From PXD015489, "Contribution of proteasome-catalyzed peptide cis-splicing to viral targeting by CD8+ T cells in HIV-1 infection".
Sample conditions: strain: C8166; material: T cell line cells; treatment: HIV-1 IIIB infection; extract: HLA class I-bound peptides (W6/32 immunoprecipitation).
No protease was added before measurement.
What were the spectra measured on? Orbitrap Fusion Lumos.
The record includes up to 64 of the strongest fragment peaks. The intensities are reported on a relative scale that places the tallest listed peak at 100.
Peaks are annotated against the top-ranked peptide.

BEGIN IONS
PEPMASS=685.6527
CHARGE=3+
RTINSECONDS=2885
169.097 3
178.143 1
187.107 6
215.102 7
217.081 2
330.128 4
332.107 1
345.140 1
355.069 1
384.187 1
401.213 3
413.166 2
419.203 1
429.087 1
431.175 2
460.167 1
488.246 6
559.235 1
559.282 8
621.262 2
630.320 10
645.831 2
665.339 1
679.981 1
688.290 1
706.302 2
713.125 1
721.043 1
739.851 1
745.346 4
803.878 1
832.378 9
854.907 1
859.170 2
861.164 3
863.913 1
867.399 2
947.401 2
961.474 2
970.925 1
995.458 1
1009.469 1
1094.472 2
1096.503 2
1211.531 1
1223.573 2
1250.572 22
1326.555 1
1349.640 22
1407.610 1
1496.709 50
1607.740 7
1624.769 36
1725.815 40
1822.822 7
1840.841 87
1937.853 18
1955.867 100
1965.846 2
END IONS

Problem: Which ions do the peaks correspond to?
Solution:
ion	m/z
a(2)+	187.107
b(2)+	215.102
internal DT	217.081
b(3)+	330.128
internal DDT	332.107
internal DTQ	345.140
y(3)-NH3+	384.187
y(3)+	401.213
b(4)-H2O+	413.166
internal RFD	419.203
b(4)+	431.175
internal DDTQ	460.167
y(4)+	488.246
b(5)+	559.235
y(5)+	559.282
y(6)+	630.320
prec-NH3+++	679.981
b(6)-H2O+	688.290
b(6)+	706.302
y(13)-H2O++	739.851
y(7)+	745.346
y(14)-H2O++	803.878
y(8)+	832.378
y(9)+	947.401
b(8)+	961.474
y(10)+	1094.472
b(10)+	1223.573
y(11)+	1250.572
y(12)+	1349.640
b(12)-H2O+	1407.610
y(13)+	1496.709
y(14)-NH3+	1607.740
y(14)+	1624.769
y(15)+	1725.815
y(16)-H2O+	1822.822
y(16)+	1840.841
y(17)-H2O+	1937.853
y(17)+	1955.867

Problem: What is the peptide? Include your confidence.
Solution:
1. VDDTQFVRFDSDAASPRE - 0.99

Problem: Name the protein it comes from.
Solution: HLA class I histocompatibility antigen, B alpha chain (HLA-B, P01889), residues 52 to 69.

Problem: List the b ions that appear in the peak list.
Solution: b2, b3, b4, b5, b6, b8 and b10.

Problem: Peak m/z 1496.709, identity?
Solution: The peak at m/z 1496.709 is y(13)+: the last 13 residues (FVRFDSDAASPRE), charge 1+.

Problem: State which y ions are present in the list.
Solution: y3, y4, y5, y6, y7, y8, y9, y10, y11, y12, y13, y14, y15, y16 and y17.